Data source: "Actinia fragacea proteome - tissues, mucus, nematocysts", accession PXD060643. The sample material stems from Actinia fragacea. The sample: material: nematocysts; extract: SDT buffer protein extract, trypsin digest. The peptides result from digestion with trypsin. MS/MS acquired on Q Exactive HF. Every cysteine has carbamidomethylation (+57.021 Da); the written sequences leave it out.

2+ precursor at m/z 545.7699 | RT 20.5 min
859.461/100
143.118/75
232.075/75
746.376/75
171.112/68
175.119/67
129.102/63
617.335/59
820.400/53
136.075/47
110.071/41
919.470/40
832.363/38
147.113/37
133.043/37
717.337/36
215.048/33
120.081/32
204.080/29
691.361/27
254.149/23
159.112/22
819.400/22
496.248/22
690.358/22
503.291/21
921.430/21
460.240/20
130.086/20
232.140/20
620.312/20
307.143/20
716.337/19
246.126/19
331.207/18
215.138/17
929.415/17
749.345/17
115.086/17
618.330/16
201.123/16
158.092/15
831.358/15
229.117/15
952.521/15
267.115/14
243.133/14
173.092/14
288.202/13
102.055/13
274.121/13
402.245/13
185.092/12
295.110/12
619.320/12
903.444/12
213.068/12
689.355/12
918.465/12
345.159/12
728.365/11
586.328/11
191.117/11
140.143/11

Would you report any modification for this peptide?
No modifications to list.

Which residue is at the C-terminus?
Arginine, symbol R.

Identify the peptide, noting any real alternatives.
ACLENTAVGR (0.99)

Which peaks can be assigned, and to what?
imm. E 102.055, imm. C(cam) 133.043, y(1)-NH3 158.092, y(1) 175.119, a(2) 204.080, b(2) 232.075, y(2) 232.140, y(3) 331.207, b(3) 345.159, y(4) 402.245, y(5) 503.291, y(6) 617.335, y(7)-H2O 728.365, y(7) 746.376, y(8) 859.461